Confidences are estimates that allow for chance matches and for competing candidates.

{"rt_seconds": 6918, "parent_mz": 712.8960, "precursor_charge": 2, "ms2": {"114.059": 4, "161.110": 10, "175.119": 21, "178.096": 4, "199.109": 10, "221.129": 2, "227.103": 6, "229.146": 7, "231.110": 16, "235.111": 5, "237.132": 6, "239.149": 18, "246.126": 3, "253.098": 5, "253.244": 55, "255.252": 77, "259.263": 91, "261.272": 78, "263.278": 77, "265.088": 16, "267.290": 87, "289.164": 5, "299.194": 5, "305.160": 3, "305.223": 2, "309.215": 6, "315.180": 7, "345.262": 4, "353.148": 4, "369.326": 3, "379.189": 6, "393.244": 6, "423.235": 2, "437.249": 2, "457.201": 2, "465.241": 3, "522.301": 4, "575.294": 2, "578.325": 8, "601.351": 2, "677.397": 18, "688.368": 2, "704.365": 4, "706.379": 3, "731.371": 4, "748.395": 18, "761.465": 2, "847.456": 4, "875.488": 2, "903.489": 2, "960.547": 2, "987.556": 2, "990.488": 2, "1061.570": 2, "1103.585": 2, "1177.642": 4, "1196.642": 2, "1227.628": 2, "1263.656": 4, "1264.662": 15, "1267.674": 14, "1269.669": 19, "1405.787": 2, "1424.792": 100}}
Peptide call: (+304.21)-C(+57.02)LVPEVTFR
Confidence: very likely, 90%
Competing matches: none found
Formula: C58[13C]7H106N14[15N]2O17S
Theoretical neutral mass: 1423.7818 Da
Explained intensity: 21%
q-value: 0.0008
Protein match: Enhancer of mRNA-decapping protein 3 (Edc3, G3HEH3)
Species: Cricetulus griseus
Annotated peaks:
175.119,y1
305.160,y2-NH3
423.235,y3
437.249,a1
465.241,b1
522.301,y4
578.325,b2
677.397,b3
731.371,y6-NH3
748.395,y6
847.456,y7
875.488,a5
903.489,b5
960.547,y8
1424.792,parent

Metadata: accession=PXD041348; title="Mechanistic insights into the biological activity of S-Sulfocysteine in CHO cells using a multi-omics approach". Sample organism: Cricetulus griseus. The proteins were cleaved with trypsin. Instrument used: timsTOF Pro.